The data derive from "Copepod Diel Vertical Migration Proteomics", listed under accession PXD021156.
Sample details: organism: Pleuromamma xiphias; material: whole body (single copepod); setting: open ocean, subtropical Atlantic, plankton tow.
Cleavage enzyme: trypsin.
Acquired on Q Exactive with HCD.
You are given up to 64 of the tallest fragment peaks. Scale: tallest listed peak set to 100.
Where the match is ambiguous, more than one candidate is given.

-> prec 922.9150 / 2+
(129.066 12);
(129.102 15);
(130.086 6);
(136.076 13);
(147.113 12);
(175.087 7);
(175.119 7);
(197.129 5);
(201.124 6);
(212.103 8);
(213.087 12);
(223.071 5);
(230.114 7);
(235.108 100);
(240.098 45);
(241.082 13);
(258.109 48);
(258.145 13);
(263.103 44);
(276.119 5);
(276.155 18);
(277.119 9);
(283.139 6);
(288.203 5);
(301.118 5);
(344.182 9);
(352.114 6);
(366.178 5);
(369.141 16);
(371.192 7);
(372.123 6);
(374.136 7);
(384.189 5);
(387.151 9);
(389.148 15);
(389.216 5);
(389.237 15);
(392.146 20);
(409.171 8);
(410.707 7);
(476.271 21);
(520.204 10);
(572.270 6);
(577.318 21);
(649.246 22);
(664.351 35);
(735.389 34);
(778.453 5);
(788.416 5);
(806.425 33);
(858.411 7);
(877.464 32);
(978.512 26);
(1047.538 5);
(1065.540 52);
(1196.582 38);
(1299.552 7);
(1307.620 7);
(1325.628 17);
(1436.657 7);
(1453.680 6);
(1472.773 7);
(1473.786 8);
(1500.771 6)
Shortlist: {"DFEQEM(ox)ATAAASTSLEK": "99%"}
Modifications: oxidation on M6; Precursor error: +0.5 ppm; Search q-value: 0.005
Ion assignments:
(129.066 12) [n/a];
(129.102 15) [y1-H2O];
(130.086 6) [y1-NH3];
(136.076 13) [n/a];
(147.113 12) [y1];
(175.087 7) [n/a];
(175.119 7) [n/a];
(197.129 5) [n/a];
(201.124 6) [internal-SL];
(212.103 8) [internal-AAS-H2O];
(213.087 12) [n/a];
(223.071 5) [n/a];
(230.114 7) [internal-AAS];
(235.108 100) [a2];
(240.098 45) [internal-EQ-H2O];
(241.082 13) [n/a];
(258.109 48) [internal-EQ];
(258.145 13) [y2-H2O];
(263.103 44) [b2];
(276.119 5) [internal-STS];
(276.155 18) [y2];
(277.119 9) [internal-FE];
(283.139 6) [n/a];
(288.203 5) [n/a];
(301.118 5) [n/a];
(344.182 9) [n/a];
(352.114 6) [n/a];
(366.178 5) [n/a];
(369.141 16) [internal-EQE-H2O];
(371.192 7) [n/a];
(372.123 6) [n/a];
(374.136 7) [b3-H2O];
(384.189 5) [n/a];
(387.151 9) [internal-EQE];
(389.148 15) [n/a];
(389.216 5) [n/a];
(389.237 15) [y3];
(392.146 20) [b3];
(409.171 8) [n/a];
(410.707 7) [n/a];
(476.271 21) [y4];
(520.204 10) [b4];
(572.270 6) [n/a];
(577.318 21) [y5];
(649.246 22) [b5];
(664.351 35) [y6];
(735.389 34) [y7];
(778.453 5) [n/a];
(788.416 5) [y8-H2O];
(806.425 33) [y8];
(858.411 7) [n/a];
(877.464 32) [y9];
(978.512 26) [y10];
(1047.538 5) [n/a];
(1065.540 52) [n/a];
(1196.582 38) [y12];
(1299.552 7) [n/a];
(1307.620 7) [y13-H2O];
(1325.628 17) [y13];
(1436.657 7) [y14-NH3];
(1453.680 6) [y14];
(1472.773 7) [n/a];
(1473.786 8) [n/a];
(1500.771 6) [n/a]